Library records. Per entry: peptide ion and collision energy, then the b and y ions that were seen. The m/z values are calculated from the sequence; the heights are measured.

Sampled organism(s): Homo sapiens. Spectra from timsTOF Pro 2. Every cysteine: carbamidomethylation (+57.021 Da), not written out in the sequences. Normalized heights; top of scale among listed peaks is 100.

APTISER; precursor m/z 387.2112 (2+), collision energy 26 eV
270.14 (9) b_3,
304.16 (3) y_2,
391.19 (45) y_3,
504.28 (35) y_4,
605.33 (100) y_5,
702.38 (15) y_6

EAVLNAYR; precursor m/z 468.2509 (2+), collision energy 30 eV
338.18 (27) y_2,
409.22 (41) y_3,
523.26 (100) y_4,
636.35 (64) y_5,
735.41 (43) y_6,
806.45 (34) y_7

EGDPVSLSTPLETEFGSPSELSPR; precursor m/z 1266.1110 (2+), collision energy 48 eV
272.17 (30) y_2,
359.20 (49) y_3,
472.29 (13) y_4,
498.22 (13) b_5,
585.25 (67) b_6,
601.33 (42) y_5,
688.36 (54) y_6,
698.34 (100) b_7,
785.37 (49) b_8,
785.42 (28) y_7,
886.42 (34) b_9,
929.47 (46) y_9,
1076.54 (36) y_10,
1205.58 (17) y_11,
1306.63 (12) y_12

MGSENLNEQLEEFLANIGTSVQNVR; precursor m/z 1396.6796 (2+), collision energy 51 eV
702.39 (60) y_6,
860.46 (70) y_8,
973.54 (100) y_9,
1087.59 (18) y_10,
1116.50 (49) b_10

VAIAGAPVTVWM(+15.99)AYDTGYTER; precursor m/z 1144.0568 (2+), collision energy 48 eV
355.23 (95) b_4,
412.26 (63) b_5,
679.41 (63) b_8,
726.34 (100) y_6,
879.53 (44) b_10

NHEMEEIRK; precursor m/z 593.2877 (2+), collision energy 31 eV
381.15 (74) b_3,
512.19 (100) b_4,
641.23 (96) b_5,
674.38 (68) y_5,
770.28 (74) b_6,
805.42 (22) y_6,
883.36 (48) b_7,
934.47 (50) y_7